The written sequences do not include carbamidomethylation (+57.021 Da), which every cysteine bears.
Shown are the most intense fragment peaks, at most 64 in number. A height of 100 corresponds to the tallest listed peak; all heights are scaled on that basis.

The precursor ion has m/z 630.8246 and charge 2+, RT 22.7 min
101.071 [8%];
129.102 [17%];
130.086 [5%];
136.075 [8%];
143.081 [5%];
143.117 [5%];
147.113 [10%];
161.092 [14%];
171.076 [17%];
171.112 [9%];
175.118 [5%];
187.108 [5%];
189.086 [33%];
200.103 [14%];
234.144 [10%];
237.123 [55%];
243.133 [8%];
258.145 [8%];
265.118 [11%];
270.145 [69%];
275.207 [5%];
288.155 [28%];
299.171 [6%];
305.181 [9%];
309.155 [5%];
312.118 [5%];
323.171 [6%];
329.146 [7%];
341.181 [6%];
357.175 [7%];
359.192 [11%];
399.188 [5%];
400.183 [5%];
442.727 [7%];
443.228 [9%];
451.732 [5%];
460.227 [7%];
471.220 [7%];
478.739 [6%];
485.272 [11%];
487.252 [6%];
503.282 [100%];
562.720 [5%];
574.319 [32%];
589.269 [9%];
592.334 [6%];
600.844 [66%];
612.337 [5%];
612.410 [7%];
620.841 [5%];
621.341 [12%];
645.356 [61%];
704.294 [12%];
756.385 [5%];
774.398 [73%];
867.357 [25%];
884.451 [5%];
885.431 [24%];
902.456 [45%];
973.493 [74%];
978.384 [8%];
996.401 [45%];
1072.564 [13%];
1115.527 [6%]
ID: TSVAQEAAPTASK - confident, 99%
Modified residues: none | Calculated monoisotopic mass: 1259.6357 Da | Precursor mass error: -0.9 ppm | Cleavages seen: 10 of 12 | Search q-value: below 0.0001 | Precursor neutral mass: 1259.635 Da | Residues whose order the peaks leave open: T1-S2, P9-T10
Assigned peaks:
| m/z | ion |
|---|---|
| 147.113 | y1 |
| 234.144 | y2 |
| 305.181 | y3 |
| 503.282 | y5 |
| 574.319 | y6 |
| 645.356 | y7 |
| 774.398 | y8 |
| 902.456 | y9 |
| 451.732 | y9++ |
| 973.493 | y10 |
| 1072.564 | y11 |
| 189.086 | b2 |
| 288.155 | b3 |
| 359.192 | b4 |
| 487.252 | b5 |
| 129.102 | y1-H2O |
| 130.086 | y1-NH3 |
| 485.272 | y5-H2O |
| 756.385 | y8-H2O |
| 884.451 | y9-H2O |
| 885.431 | y9-NH3 |
| 442.727 | y9-H2O++ |
| 478.739 | y10-NH3++ |
| 171.076 | b2-H2O |
| 270.145 | b3-H2O |
| 341.181 | b4-H2O |
| 161.092 | a2 |
| 143.081 | internal AA |
| 143.117 | internal VA-CO |
| 171.112 | internal VA |
| 187.108 | internal SV |
| 200.103 | internal AQ |
| 258.145 | internal SVA |
| 299.171 | internal VAQ |
| 329.146 | internal AQE |
| 357.175 | internal PTAS |
| 400.183 | internal AQEA |
| 101.071 | immonium Q |
Probable second peptide in the scan: TYEYDENGNR/2 at m/z 630.76, with y1 175.118, b2 265.118, y4 460.227, y5 589.269, y6 704.294, y7 867.357, y8 996.401

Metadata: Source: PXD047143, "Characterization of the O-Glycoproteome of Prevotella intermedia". The biological source of the sample is Prevotella intermedia ATCC 25611 = DSM 20706. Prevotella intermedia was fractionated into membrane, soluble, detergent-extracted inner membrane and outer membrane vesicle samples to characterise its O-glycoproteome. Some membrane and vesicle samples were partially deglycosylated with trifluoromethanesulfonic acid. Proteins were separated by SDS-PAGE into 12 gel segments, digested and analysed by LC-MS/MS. Conditions of this sample: strain: ATCC 25611. Enzyme: trypsin. Recorded on Orbitrap Fusion Lumos.